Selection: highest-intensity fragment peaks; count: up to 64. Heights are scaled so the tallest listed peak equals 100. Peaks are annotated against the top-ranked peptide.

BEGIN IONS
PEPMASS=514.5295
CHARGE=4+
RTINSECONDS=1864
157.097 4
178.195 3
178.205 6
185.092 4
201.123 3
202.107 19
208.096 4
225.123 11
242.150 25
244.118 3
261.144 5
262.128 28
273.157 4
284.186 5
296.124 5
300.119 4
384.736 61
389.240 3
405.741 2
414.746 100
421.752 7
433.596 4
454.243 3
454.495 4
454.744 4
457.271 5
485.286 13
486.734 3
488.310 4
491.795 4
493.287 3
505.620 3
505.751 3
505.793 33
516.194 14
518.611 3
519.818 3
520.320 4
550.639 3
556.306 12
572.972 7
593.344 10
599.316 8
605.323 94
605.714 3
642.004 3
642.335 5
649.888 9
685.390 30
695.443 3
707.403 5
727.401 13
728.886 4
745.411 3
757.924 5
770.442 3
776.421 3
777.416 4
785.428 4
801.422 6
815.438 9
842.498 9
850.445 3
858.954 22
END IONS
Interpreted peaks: y17³⁺ 605.323, b2 242.150, y16²⁺ 858.954, int(PSDTD) 516.194, b2-NH3 225.123, y11²⁺ 593.344, y15²⁺ 815.438, y7 842.498, y12²⁺ 649.888, y7²⁺ 421.752, y16³⁺ 572.972, y2 261.144, y14²⁺ 757.924, y8²⁺ 457.271, y13²⁺ 707.403, y12³⁺ 433.596, int(PSD) 300.119, int(GSK) 273.157, y17⁴⁺+2i 454.744, y17⁴⁺+i 454.495, y4 488.310, int(PKEVKI) 695.443, y14³⁺ 505.620, y16-NH3²⁺ 850.445, y3 389.240, y17⁴⁺ 454.243
Possible sequences: {"IQPSDTDLGSKAPKEVKIE": "99%"}
Formula: C89H151N23O32; Mass error: -0.3 ppm; Backbone bonds with an ion: 12 of 18; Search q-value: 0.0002; Order not fixed by the main ion series: I1-Q2, G9-K11, P13-E15, I18-E19

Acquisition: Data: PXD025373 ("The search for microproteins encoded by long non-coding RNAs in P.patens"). Sample organism: Physcomitrium patens. Endogenous peptide extraction as described previously; LC-MS/MS on a Q Exactive HF. Conditions of this sample: material: gametophore; extract: endogenous peptides. Enzyme: none (no digestion step). How were the spectra acquired? On Q Exactive HF, using HCD.